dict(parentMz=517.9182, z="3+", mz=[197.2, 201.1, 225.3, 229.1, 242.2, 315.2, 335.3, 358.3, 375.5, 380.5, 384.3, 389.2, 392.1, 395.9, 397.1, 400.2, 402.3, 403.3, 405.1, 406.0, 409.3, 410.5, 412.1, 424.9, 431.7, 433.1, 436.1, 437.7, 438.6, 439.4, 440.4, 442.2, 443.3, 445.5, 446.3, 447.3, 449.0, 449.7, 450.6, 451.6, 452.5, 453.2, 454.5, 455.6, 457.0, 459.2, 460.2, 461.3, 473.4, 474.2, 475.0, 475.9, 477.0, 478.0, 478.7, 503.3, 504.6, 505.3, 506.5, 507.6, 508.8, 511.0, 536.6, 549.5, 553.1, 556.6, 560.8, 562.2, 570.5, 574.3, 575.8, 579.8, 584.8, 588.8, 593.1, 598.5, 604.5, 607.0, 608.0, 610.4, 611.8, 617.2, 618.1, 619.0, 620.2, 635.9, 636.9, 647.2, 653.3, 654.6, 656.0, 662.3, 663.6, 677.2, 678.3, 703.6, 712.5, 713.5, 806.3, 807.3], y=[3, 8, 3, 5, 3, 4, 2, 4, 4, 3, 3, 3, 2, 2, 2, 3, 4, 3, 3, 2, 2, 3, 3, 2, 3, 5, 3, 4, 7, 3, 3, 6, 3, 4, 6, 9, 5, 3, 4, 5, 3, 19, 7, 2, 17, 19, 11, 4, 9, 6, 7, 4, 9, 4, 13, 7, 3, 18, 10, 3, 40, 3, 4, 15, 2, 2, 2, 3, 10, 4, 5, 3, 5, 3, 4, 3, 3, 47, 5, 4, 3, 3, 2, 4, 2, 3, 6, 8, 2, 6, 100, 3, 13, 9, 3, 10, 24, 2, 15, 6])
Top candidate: KLPTS(+79.97)EEERSPAK
Estimated confidence: 90%
Alternatives: KLPTSEEERS(+79.97)PAK - 5%
Modified residues: phosphorylation on S5; Chemical formula: C62H107N18O26P; Error: -0.9 ppm; Bonds covered: 6 of 12; Source protein: TP53-binding protein 1 (Tp53bp1, P70399); Taxon: Mus musculus; Observed mass: 1550.733 Da; Residues whose order the peaks leave open: P3-T4, E6-R9, P11-K13
Fragment annotation under the best match: b2 at 242.2, y3 at 315.2, y4 at 402.3, b4 at 440.4, y8^2 at 473.4, b10-H3PO4^2 at 570.5, y11^2 at 656.0, y12-H3PO4^2 at 663.6, b12^2 or y12-H2O^2 at 703.6, y12^2 at 712.5

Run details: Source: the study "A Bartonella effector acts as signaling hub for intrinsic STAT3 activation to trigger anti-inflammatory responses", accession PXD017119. The sample originates from Mus musculus. Recorded for this sample: strain: JAWS II; extract: TiO2 phosphopeptide enrichment. The spectra were recorded on LTQ Orbitrap Elite. Fragment tolerance: 0.5 m/z.